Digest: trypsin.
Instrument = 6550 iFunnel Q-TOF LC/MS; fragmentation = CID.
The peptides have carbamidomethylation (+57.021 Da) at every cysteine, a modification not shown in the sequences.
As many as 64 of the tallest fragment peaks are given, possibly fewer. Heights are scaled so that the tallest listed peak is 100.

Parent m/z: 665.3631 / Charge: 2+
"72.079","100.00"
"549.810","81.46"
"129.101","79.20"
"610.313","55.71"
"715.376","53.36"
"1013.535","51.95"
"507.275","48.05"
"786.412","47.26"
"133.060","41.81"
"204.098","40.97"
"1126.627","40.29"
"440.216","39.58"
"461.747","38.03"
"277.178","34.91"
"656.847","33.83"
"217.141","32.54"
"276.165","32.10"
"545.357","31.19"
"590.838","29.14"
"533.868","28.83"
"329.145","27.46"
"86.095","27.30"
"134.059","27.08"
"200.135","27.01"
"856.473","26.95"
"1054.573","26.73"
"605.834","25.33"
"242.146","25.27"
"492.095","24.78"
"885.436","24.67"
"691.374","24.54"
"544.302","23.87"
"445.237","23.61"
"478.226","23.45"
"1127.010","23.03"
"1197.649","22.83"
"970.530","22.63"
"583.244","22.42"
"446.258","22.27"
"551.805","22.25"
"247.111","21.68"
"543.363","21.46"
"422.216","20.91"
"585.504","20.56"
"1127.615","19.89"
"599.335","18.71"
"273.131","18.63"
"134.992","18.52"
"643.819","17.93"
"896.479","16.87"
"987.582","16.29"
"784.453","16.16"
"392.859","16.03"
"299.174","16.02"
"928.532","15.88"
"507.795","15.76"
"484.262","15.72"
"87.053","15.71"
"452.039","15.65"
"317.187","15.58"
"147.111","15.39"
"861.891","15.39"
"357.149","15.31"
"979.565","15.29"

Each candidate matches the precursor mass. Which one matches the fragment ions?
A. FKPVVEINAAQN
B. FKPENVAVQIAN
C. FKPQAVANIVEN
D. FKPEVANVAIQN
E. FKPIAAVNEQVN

B (FKPENVAVQIAN).

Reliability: 99%
Peak identities:
72.08 → imm V
86.10 → imm L/I
133.06 → y1
204.10 → y2
276.17 → b2
317.19 → y3
440.22 → PENV internal
445.24 → y4
484.26 → b4-H2O
507.28 → b9(2+)
544.30 → y5
599.34 → b11(2+)
656.85 → precursor-NH3(2+)
715.38 → b6
786.41 → b7
1013.54 → b9
1054.57 → y10
1126.63 → b10
1197.65 → b11